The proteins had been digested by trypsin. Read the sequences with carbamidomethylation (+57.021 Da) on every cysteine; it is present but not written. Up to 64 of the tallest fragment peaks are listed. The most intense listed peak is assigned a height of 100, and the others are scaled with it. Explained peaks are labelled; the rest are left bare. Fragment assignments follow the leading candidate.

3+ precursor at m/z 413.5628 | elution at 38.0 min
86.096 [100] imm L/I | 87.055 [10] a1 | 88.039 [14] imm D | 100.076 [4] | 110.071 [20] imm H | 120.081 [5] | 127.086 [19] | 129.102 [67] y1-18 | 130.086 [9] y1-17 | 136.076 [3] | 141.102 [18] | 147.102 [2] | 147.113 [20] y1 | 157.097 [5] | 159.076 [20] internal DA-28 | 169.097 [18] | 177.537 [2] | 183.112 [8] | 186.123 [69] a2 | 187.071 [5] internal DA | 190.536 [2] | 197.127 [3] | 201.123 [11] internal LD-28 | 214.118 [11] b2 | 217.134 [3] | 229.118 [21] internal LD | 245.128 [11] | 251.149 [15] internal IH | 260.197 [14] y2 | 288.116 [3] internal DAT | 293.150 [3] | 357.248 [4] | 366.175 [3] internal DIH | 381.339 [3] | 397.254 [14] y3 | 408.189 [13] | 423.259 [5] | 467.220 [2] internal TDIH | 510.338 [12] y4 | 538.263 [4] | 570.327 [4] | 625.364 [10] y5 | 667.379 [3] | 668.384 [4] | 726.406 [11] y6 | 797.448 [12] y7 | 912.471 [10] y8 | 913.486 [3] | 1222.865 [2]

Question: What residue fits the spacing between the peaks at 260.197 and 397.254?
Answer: The two peaks differ by 137.057; this matches histidine (H), residue mass 137.059.

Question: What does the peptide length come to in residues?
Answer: Length: 11 residues.

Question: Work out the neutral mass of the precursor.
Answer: It is 1237.667 Da, since (m/z − 1.00728) × 3 gives that value.

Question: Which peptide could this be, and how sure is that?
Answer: NVLDATDIHLK
Estimated confidence: near certain
Other possibilities: n/a

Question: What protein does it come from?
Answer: Flagellar assembly protein FliH (B0X41_00695, A0AB36KE81, Helicobacter pylori), residues 187 to 197; number of other genes with the same peptide: 16.

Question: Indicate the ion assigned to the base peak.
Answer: That peak, m/z 86.096, is imm L/I: the immonium ion of leucine or isoleucine.

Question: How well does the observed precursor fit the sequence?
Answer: Computed m/z 413.5628, giving -0.1 ppm error.

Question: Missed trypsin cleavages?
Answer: Count: 0.